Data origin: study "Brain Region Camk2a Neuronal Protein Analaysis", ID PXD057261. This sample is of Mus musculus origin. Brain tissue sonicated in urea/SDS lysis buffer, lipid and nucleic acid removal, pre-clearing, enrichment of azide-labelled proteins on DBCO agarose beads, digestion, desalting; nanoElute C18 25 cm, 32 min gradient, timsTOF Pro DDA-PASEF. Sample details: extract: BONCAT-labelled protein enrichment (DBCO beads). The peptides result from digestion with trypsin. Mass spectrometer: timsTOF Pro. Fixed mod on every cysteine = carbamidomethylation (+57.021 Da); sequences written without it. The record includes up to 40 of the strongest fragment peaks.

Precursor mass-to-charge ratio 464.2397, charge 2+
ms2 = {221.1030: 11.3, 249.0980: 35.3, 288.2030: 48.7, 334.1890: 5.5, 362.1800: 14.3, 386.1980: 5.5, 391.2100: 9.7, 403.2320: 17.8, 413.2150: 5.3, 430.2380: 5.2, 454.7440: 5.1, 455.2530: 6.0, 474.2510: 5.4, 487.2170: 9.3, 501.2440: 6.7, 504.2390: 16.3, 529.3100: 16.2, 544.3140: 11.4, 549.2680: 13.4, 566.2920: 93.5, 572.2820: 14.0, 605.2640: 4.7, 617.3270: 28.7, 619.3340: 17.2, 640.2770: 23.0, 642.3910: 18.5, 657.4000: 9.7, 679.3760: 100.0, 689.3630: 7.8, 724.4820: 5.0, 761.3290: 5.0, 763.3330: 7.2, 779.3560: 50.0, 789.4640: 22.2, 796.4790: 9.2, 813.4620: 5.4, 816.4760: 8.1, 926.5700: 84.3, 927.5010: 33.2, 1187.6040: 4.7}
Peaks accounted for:
288.2030,y2
566.2920,y4
679.3760,y5
249.0980,b2
362.1800,b3
640.2770,b5
549.2680,y4-NH3
221.1030,a2
334.1890,a3
Sequence: (pyro)-QHLDYIR, 0.60; else (pyro)-QHLYDIR, 0.15; else anything else, 0.25
Two adjacent residues could be the other way round.
Neutral mass: 926.465 Da